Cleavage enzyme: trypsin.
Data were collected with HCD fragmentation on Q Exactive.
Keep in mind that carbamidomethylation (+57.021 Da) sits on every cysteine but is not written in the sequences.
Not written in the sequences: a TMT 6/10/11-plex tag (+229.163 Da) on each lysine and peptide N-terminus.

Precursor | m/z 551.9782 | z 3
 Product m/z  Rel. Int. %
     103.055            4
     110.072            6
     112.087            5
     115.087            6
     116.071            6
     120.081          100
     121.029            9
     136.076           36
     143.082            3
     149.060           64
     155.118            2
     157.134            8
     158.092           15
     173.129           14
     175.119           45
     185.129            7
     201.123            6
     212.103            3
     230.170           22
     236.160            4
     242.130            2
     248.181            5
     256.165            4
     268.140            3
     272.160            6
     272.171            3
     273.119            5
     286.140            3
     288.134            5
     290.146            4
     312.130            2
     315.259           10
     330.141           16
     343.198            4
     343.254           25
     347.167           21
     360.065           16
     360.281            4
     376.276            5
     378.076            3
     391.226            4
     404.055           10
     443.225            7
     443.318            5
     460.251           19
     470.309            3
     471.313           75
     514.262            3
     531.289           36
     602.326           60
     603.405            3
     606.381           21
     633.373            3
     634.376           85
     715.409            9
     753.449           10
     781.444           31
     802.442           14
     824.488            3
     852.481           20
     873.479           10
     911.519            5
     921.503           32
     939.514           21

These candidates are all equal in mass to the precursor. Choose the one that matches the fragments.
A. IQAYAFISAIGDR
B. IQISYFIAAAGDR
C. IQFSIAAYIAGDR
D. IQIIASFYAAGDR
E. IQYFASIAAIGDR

The answer is IQYFASIAAIGDR, option E. Matches (b and y ions) = 7 for A, 5 for B, 6 for C, 5 for D and 15 for E.

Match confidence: 0.99
What each peak is: y1 (175.119) | y2 (290.146) | y3 (347.167) | y4 (460.251) | y5 (531.289) | y6 (602.326) | y7 (715.409) | y8 (802.442) | y9 (873.479) | b1 (343.254) | b2 (471.313) | b3 (634.376) | b4 (781.444) | b5 (852.481) | b6 (939.514) | y1-NH3 (158.092) | y2-NH3 (273.119) | y3-NH3 (330.141) | y4-NH3 (443.225) | y5-NH3 (514.262) | b6-H2O (921.503) | a1 (315.259) | a2 (443.318) | a3 (606.381) | a4 (753.449) | a5 (824.488) | a6 (911.519) | int(AA-CO) (115.087) | int(AA) (143.082) | int(IA-CO) (157.134) | int(SI-CO) (173.129) | int(IA) (185.129) | int(SI) (201.123) | int(IAA) (256.165) | int(ASI) (272.160) | int(IGD) (286.140) | int(ASIA) (343.198) | imm R-NH3 (112.087) | imm F (120.081) | imm Y (136.076) | tag ion (230.170)